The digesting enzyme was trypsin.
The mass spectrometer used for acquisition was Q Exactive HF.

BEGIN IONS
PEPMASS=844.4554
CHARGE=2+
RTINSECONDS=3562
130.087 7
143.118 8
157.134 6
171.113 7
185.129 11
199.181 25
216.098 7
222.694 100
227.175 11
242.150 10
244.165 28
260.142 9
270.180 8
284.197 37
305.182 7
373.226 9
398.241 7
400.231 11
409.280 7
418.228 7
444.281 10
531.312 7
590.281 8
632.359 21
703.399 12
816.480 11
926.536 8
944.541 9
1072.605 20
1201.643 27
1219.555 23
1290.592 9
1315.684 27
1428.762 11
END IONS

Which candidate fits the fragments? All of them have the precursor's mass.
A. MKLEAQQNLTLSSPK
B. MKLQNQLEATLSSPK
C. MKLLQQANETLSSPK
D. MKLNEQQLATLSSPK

D, namely MKLNEQQLATLSSPK. Totals of matched b and y ions: 8 for A, 9 for B, 8 for C and 13 for D.

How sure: very high
Peak identities:
- y2, 244.165
- y4, 418.228
- y5, 531.312
- y6, 632.359
- y7, 703.399
- y8, 816.480
- y9, 944.541
- y10, 1072.605
- y11, 1201.643
- y12, 1315.684
- y13, 1428.762
- b2, 260.142
- b3, 373.226
- y1-NH3, 130.087
- y8-NH3^2, 400.231
- y9-H2O, 926.536
- int(LA-CO), 157.134
- int(LA), 185.129
- int(QL), 242.150